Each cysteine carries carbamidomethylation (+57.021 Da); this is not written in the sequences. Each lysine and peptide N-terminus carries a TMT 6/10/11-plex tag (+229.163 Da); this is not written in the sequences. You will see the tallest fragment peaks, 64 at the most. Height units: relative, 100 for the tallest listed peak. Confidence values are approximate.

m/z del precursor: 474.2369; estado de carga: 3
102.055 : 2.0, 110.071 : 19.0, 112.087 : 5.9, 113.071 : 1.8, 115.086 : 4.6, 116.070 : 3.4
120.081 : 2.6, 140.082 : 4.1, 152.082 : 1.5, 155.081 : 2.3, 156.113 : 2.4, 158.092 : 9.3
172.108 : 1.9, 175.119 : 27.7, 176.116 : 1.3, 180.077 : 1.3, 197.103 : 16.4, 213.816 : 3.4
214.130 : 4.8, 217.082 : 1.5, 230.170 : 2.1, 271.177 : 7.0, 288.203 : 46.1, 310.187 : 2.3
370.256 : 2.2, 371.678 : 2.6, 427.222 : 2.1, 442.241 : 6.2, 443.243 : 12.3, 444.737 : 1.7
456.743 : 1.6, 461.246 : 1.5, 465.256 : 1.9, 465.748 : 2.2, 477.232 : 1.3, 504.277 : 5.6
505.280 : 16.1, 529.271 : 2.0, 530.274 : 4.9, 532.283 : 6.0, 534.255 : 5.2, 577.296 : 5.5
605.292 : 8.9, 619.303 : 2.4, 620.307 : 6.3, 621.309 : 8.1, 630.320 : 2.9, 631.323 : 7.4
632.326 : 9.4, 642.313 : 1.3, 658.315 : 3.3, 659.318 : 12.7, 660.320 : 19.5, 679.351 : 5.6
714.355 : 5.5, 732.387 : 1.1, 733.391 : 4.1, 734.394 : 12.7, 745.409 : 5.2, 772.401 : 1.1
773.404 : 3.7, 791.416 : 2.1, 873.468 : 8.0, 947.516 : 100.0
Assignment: SCGAHFANTAR - very high
Mods: only the fixed ones
Monoisotopic mass: 1419.6880 Da
Error: +0.6 ppm
Explained intensity: 21%
Bonds covered: 7 of 10
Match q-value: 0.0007
Protein match: E3 ubiquitin-protein ligase rififylin (RFFL, Q8WZ73)
Protein positions: 49-59
Protein's organism: Homo sapiens
Measured neutral mass: 1419.689 Da
Fragment assignments:
102.055 : 2.0 [n/a], 110.071 : 19.0 [imm. H], 112.087 : 5.9 [imm. R-NH3], 113.071 : 1.8 [n/a], 115.086 : 4.6 [n/a], 116.070 : 3.4 [n/a]
120.081 : 2.6 [imm. F], 140.082 : 4.1 [n/a], 152.082 : 1.5 [n/a], 155.081 : 2.3 [n/a], 156.113 : 2.4 [n/a], 158.092 : 9.3 [y1-NH3]
172.108 : 1.9 [n/a], 175.119 : 27.7 [y1], 176.116 : 1.3 [n/a], 180.077 : 1.3 [n/a], 197.103 : 16.4 [n/a], 213.816 : 3.4 [n/a]
214.130 : 4.8 [n/a], 217.082 : 1.5 [n/a], 230.170 : 2.1 [tag ion], 271.177 : 7.0 [n/a], 288.203 : 46.1 [n/a], 310.187 : 2.3 [n/a]
370.256 : 2.2 [n/a], 371.678 : 2.6 [b5(2+)], 427.222 : 2.1 [n/a], 442.241 : 6.2 [n/a], 443.243 : 12.3 [n/a], 444.737 : 1.7 [n/a]
456.743 : 1.6 [n/a], 461.246 : 1.5 [y4], 465.256 : 1.9 [n/a], 465.748 : 2.2 [n/a], 477.232 : 1.3 [b2], 504.277 : 5.6 [n/a]
505.280 : 16.1 [n/a], 529.271 : 2.0 [n/a], 530.274 : 4.9 [n/a], 532.283 : 6.0 [y5], 534.255 : 5.2 [b3], 577.296 : 5.5 [a4]
605.292 : 8.9 [b4], 619.303 : 2.4 [n/a], 620.307 : 6.3 [n/a], 621.309 : 8.1 [n/a], 630.320 : 2.9 [n/a], 631.323 : 7.4 [n/a]
632.326 : 9.4 [n/a], 642.313 : 1.3 [n/a], 658.315 : 3.3 [n/a], 659.318 : 12.7 [n/a], 660.320 : 19.5 [n/a], 679.351 : 5.6 [y6]
714.355 : 5.5 [n/a], 732.387 : 1.1 [n/a], 733.391 : 4.1 [n/a], 734.394 : 12.7 [n/a], 745.409 : 5.2 [n/a], 772.401 : 1.1 [n/a]
773.404 : 3.7 [n/a], 791.416 : 2.1 [n/a], 873.468 : 8.0 [n/a], 947.516 : 100.0 [n/a]

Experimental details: Organism(s): Homo sapiens. The sample: material: esophageal biopsy; multiplexed: Barrett's esophagus, paired adjacent normal and non-Barrett's control biopsies. Proteolytic enzyme: trypsin. MS instrument: Q Exactive HF-X. The software merged each recognised isotope cluster into one peak at charge 1.